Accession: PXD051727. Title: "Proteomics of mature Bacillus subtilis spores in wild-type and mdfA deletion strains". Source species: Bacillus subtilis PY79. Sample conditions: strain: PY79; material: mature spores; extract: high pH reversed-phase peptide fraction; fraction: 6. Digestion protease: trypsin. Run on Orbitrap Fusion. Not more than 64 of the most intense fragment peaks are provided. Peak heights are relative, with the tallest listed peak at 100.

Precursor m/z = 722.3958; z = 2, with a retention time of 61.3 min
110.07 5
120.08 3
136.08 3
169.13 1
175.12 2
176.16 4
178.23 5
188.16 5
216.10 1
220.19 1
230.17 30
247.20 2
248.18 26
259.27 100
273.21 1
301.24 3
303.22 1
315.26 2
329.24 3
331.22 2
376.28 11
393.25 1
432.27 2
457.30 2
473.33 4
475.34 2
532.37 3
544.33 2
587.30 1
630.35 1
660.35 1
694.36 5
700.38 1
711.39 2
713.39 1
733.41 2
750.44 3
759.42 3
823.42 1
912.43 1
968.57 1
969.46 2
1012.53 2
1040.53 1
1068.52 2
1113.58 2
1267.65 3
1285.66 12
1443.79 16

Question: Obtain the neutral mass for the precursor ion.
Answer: The neutral mass is 1442.777 Da, from (m/z − 1.00728) × 2.

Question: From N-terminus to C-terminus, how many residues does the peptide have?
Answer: It has 8 residues.

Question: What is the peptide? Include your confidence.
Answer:
#1 [+229.1629]-TTFDW[+31.9898]GVK[+229.1629] [90%]

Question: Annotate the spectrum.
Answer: intact tag = 230.17; p = 1443.79; y1 = 376.28; b4 = 694.36; y3 = 532.37; y4 = 750.44; imm F = 120.08; b1 = 331.22; y4-NH3 = 733.41; y6 = 1012.53; b6 = 969.46; b2 = 432.27; y7 = 1113.58; b7 = 1068.52; y2 = 475.34; a1 = 303.22; b5 = 912.43; a7 = 1040.53; p-H2O^2 = 713.39